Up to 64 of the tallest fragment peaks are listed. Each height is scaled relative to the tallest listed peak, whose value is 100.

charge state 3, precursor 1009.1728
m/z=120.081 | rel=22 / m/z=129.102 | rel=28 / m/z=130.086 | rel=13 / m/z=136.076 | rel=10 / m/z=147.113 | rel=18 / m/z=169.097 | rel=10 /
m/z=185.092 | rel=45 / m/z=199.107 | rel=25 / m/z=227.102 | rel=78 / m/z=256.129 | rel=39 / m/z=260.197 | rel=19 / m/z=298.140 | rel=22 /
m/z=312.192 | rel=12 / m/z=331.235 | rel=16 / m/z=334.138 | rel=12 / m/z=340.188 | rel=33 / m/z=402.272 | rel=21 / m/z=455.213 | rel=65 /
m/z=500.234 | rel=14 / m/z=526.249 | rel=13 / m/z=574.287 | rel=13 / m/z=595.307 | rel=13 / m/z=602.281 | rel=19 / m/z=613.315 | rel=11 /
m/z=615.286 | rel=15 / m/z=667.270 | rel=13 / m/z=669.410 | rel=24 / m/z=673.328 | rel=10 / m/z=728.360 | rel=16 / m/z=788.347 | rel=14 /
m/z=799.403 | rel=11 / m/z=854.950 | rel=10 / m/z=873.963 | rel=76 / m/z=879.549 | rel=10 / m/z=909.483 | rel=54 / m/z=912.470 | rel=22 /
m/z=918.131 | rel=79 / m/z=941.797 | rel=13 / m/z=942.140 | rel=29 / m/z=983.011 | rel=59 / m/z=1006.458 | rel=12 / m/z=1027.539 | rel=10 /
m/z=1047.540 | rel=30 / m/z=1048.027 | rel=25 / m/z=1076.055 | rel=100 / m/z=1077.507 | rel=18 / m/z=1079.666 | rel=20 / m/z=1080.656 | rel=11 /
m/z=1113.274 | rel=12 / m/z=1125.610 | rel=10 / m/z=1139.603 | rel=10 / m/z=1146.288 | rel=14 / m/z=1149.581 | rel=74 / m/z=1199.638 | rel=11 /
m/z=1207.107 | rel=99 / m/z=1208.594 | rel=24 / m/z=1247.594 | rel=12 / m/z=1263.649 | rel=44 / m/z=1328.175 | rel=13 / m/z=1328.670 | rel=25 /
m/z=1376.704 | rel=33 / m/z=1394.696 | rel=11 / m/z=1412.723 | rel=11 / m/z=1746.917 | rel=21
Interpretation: TTAPEIDFGEFAPATYAEWREAAVAALK (prob. 99%)
PTMs: none
Theoretical neutral mass: 3024.4869 Da
Share of listed intensity explained: 75%
Bond coverage: 14 of 27
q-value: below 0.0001
Source protein: Methylmalonyl-CoA mutase (Amuc_1984, B2UNS9)
Protein's organism: Akkermansia muciniphila
Order not fixed by the main ion series: T1-A3, P13-V24
Fragment ions: 147.113 is y1 | 260.197 is y2 | 331.235 is y3 | 402.272 is y4 | 1746.917 is y16 | 873.963 is y16^2 | 909.483 is y17^2 | 983.011 is y18^2 | 1047.540 is y19^2 | 1076.055 is y20^2 | 1149.581 is y21^2 | 1207.107 is y22^2 | 1263.649 is y23^2 | 1328.175 is y24^2 | 1376.704 is y25^2 | 918.131 is y25^3 | 500.234 is b5 | 613.315 is b6 | 728.360 is b7 | 129.102 is y1-H2O | 130.086 is y1-NH3 | 185.092 is b2-H2O | 256.129 is b3-H2O | 595.307 is b6-H2O | 169.097 is int(AP) | 199.107 is int(PE-CO) | 227.102 is int(PE) | 298.140 is int(APE) | 334.138 is int(FGE) | 340.188 is int(PEI) | 455.213 is int(PEID) | 602.281 is int(PEIDF) | 120.081 is immonium F | 136.076 is immonium Y | 1328.670 is y24^2 13C

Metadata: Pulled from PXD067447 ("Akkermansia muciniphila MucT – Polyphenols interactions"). Organism: Akkermansia muciniphila ATCC BAA-835. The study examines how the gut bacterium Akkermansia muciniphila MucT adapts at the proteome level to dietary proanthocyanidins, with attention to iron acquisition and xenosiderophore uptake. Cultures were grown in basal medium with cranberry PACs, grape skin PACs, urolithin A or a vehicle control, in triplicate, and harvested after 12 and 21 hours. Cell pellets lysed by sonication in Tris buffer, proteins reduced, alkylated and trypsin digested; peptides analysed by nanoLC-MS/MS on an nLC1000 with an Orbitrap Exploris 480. Sample conditions: strain: MucT (ATCC BAA-835); material: cells; medium: basal medium; treatment: vehicle control; time: 21 h. The peptides result from digestion with trypsin. Fragmentation was carried out by HCD, with Orbitrap Exploris 480 as the instrument.